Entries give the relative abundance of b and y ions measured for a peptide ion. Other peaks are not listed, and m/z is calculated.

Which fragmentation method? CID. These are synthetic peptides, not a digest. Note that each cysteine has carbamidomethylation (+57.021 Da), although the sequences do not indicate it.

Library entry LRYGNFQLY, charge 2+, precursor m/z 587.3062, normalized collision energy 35
182.081; 13 y1
245.642; 1 b4++
270.192; 16 b2
295.165; 31 y2
376.198; 1 b6++
423.224; 11 y3
433.256; 4 b3
440.227; 28 b7++
490.277; 3 b4
496.769; 100 b8++
530.764; 1 y8++
570.292; 11 y4
604.320; 9 b5
684.335; 1 y5
741.357; 1 y6
751.389; 15 b6
879.447; 70 b7
904.420; 25 y7
992.531; 47 b8
1060.521; 1 y8

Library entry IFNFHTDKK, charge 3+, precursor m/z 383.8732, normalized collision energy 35
138.108; 1 y2++
147.113; 19 y1
195.621; 3 y3++
246.145; 7 y4++
261.160; 20 b2
275.208; 16 y2
314.674; 5 y5++
330.169; 6 b5++
375.203; 63 b3
380.692; 1 b6++
388.208; 8 y6++
390.235; 4 y3
438.206; 13 b7++
445.230; 100 y7++
491.282; 16 y4
518.764; 75 y8++
522.271; 3 b4
628.341; 2 y5
659.330; 1 b5
760.378; 1 b6
775.410; 1 y6
875.405; 1 b7
889.453; 1 y7

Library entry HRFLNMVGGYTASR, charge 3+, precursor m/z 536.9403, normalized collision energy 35
167.098; 1 y3++
175.119; 1 y1
217.622; 1 y4++
221.121; 1 b3++
262.151; 1 y2
277.664; 1 b4++
294.167; 1 b2
299.153; 2 y5++
327.664; 1 y6++
333.188; 4 y3
334.685; 8 b5++
356.175; 1 y7++
400.205; 58 b6++
405.709; 4 y8++
434.236; 13 y4
441.236; 9 b3
449.739; 60 b7++
471.229; 1 y9++
478.250; 16 b8++
506.761; 6 b9++
554.320; 2 b4
584.793; 1 y11++
588.293; 8 b10++
597.299; 7 y5
638.816; 3 b11++
654.321; 14 y6
658.327; 1 y12++
668.363; 6 b5
674.335; 1 b12++
711.342; 100 y7
717.851; 1 b13++
736.377; 2 y13++
799.403; 15 b6
810.410; 10 y8
898.472; 4 b7
941.451; 1 y9
955.493; 1 b8
1012.515; 1 b9
1055.494; 1 y10
1168.578; 1 y11
1175.578; 1 b10
1276.625; 1 b11

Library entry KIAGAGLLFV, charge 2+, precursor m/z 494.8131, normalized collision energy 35
242.186; 4 b2
265.155; 64 y2
306.197; 1 b7++
313.223; 10 b3
362.739; 6 b8++
370.245; 3 b4
378.239; 16 y3
436.274; 95 b9++
441.282; 23 b5
498.303; 1 b6
548.344; 11 y5
611.388; 26 b7
619.381; 2 y6
676.403; 15 y7
724.472; 100 b8
747.440; 10 y8
860.524; 1 y9
871.540; 54 b9

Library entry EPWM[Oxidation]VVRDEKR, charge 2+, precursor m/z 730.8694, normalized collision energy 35
227.103; 2 b2
303.214; 28 y2
352.196; 2 y5++
413.182; 1 b3
432.257; 18 y3
451.264; 3 y7++
515.245; 8 b8++
547.283; 5 y4
560.217; 5 b4
617.822; 10 y9++
659.286; 11 b5
666.348; 100 y10++
703.385; 10 y5
758.354; 1 b6
802.453; 1 y6
901.521; 2 y7
914.455; 2 b7
1029.482; 15 b8
1048.557; 1 y8
1158.525; 29 b9
1234.636; 1 y9
1286.620; 16 b10
1331.689; 1 y10

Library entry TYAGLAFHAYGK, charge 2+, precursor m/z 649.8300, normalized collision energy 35
204.134; 6 y2
265.118; 25 b2
336.155; 14 b3
361.685; 20 y6++
367.198; 15 y3
393.177; 6 b4
397.203; 3 y7++
431.216; 3 b8++
438.235; 17 y4
453.745; 7 y8++
466.735; 1 b9++
482.256; 24 y9++
506.261; 13 b5
517.775; 100 y10++
548.267; 1 b10++
575.294; 35 y5
577.298; 7 b6
599.306; 14 y11++
722.362; 56 y6
724.366; 4 b7
793.399; 88 y7
861.425; 12 b8
906.483; 17 y8
932.462; 17 b9
963.505; 89 y9
1034.542; 77 y10
1095.526; 18 b10
1152.547; 8 b11
1197.605; 1 y11

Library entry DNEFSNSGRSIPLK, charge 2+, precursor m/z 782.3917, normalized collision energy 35
230.077; 1 b2
260.197; 2 y2
357.250; 42 y3
359.120; 4 b3
429.264; 1 y8++
470.334; 2 y4
486.285; 1 y9++
504.212; 1 b9++
506.188; 2 b4
529.801; 4 y10++
557.366; 4 y5
593.220; 1 b5
603.336; 20 y11++
652.797; 4 b12++
667.857; 10 y12++
707.263; 4 b6
709.339; 3 b13++
713.467; 2 y6
724.878; 87 y13++
770.488; 6 y7
794.295; 1 b7
851.317; 1 b8
857.520; 9 y8
971.563; 9 y9
1007.418; 5 b9
1058.595; 20 y10
1094.450; 6 b10
1205.664; 8 y11
1207.534; 100 b11
1304.587; 1 b12
1334.706; 1 y12
1417.671; 16 b13
1448.749; 1 y13

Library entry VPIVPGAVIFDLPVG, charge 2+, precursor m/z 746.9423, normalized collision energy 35
272.160; 18 y3
310.213; 18 b3
385.245; 5 y4
409.281; 39 b4
500.271; 53 y5
506.334; 5 b5
563.355; 16 b6
634.392; 37 b7
647.340; 17 y6
733.461; 13 b8
760.424; 8 y7
846.545; 15 b9
859.492; 2 y8
930.529; 4 y9
987.551; 1 y10
993.613; 9 b10
1084.604; 100 y11
1108.640; 10 b11
1183.672; 6 y12
1221.724; 43 b12
1318.777; 1 b13

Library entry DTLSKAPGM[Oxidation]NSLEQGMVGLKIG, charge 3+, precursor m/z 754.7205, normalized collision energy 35
217.082; 1 b2
244.166; 3 y5++
273.150; 1 b5++
317.218; 11 y3
330.166; 1 b3
357.195; 1 b7++
359.220; 2 y7++
417.198; 3 b4
430.302; 2 y4
451.760; 1 y9++
459.223; 1 b9++
487.324; 8 y5
516.245; 1 b10++
516.281; 1 y10++
545.293; 3 b5
572.823; 1 y11++
586.392; 9 y6
616.303; 9 b12++
616.330; 9 b6
616.339; 9 y12++
673.361; 5 y13++
680.824; 27 b13++
713.383; 3 b7
717.433; 32 y7
746.879; 7 y14++
770.404; 1 b8
773.364; 2 b15++
774.454; 5 y8
775.389; 3 y15++
823.916; 4 y16++
838.885; 7 b16++
859.434; 4 y17++
888.419; 15 b17++
902.513; 2 y9
916.930; 12 b18++
917.440; 12 b9
923.482; 3 y18++
966.998; 5 y19++
973.471; 100 b19++
1023.540; 5 y20++
1031.483; 6 b10
1031.555; 6 y10
1037.519; 88 b20++
1118.515; 1 b11
1144.639; 1 y11
1231.599; 2 b12
1231.672; 2 y12
1345.714; 1 y13
1360.641; 1 b13
1488.700; 1 b14
1545.721; 1 b15
1549.771; 1 y15
1676.762; 1 b16
1775.830; 1 b17
1832.852; 1 b18
1945.936; 1 b19

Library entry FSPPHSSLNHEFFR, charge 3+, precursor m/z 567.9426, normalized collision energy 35
175.119; 1 y1
235.108; 7 b2
235.132; 7 y3++
283.640; 1 b5++
322.187; 1 y2
327.156; 1 b6++
332.160; 1 b3
368.182; 2 y5++
370.672; 1 b7++
425.204; 13 y6++
427.214; 1 b8++
429.213; 1 b4
469.256; 4 y3
481.746; 1 y7++
484.235; 9 b9++
525.262; 2 y8++
552.765; 3 b10++
568.778; 1 y9++
598.298; 4 y4
617.286; 1 b11++
637.307; 7 y10++
653.304; 1 b6
685.834; 29 y11++
734.360; 100 y12++
735.357; 18 y5
740.336; 1 b7
764.354; 6 b13++
777.876; 7 y13++
849.400; 1 y6
853.420; 1 b8
962.484; 1 y7
967.463; 1 b9
1049.516; 1 y8
1104.522; 1 b10
1136.548; 1 y9
1273.607; 1 y10
1370.660; 1 y11

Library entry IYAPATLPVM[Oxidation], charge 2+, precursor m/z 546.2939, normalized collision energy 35
166.053; 6 y1
265.122; 10 y2
277.155; 5 b2
348.192; 8 b3
362.174; 43 y3
445.245; 3 b4
475.258; 94 y4
516.282; 13 b5
576.306; 6 y5
617.329; 100 b6
647.343; 3 y6
730.413; 46 b7
744.396; 16 y7
815.433; 3 y8
827.466; 3 b8
926.535; 12 b9
978.496; 1 y9

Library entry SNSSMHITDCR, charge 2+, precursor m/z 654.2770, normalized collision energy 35
202.082; 1 b2
289.114; 2 b3
332.658; 1 y5++
335.150; 100 y2
379.169; 1 b7++
401.187; 3 y6++
450.177; 4 y3
466.707; 1 y7++
507.187; 2 b5
510.223; 3 y8++
551.224; 32 y4
553.740; 10 y9++
567.221; 2 b10++
610.761; 5 y10++
644.246; 21 b6
664.308; 17 y5
757.330; 21 b7
801.367; 37 y6
858.377; 5 b8
932.408; 8 y7
973.404; 93 b9
1019.440; 6 y8
1106.472; 4 y9
1133.435; 2 b10

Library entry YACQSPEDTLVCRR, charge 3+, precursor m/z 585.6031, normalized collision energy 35
175.119; 1 y1
235.108; 11 b2
246.129; 1 y3++
295.663; 1 y4++
331.220; 1 y2
352.205; 1 y5++
395.138; 15 b3
402.729; 8 y6++
460.243; 2 y7++
491.251; 1 y3
523.197; 6 b4
573.290; 27 y9++
590.319; 1 y4
610.229; 2 b5
616.806; 50 y10++
680.836; 35 y11++
703.403; 1 y5
707.282; 1 b6
760.851; 100 y12++
790.845; 1 b13++
796.369; 26 y13++
804.451; 2 y6
836.324; 1 b7
919.478; 1 y7
951.351; 1 b8
1052.399; 1 b9

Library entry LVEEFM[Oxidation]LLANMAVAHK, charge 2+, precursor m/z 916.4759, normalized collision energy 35
284.172; 5 y2
342.202; 2 b3
355.209; 28 y3
421.221; 2 y8++
454.277; 20 y4
471.245; 10 b4
525.314; 21 y5
534.305; 2 y10++
607.823; 6 y11++
618.313; 16 b5
656.355; 20 y6
681.357; 12 y12++
745.878; 32 y13++
765.349; 28 b6
770.398; 82 y7
810.400; 60 y14++
841.435; 100 y8
843.423; 37 b15++
878.433; 36 b7
954.519; 52 y9
991.517; 35 b8
1062.554; 40 b9
1067.603; 39 y10
1176.597; 8 b10
1214.638; 44 y11
1307.637; 19 b11
1361.707; 31 y12
1378.675; 13 b12
1477.743; 19 b13
1490.749; 8 y13
1548.780; 7 b14
1619.792; 2 y14
1685.839; 8 b15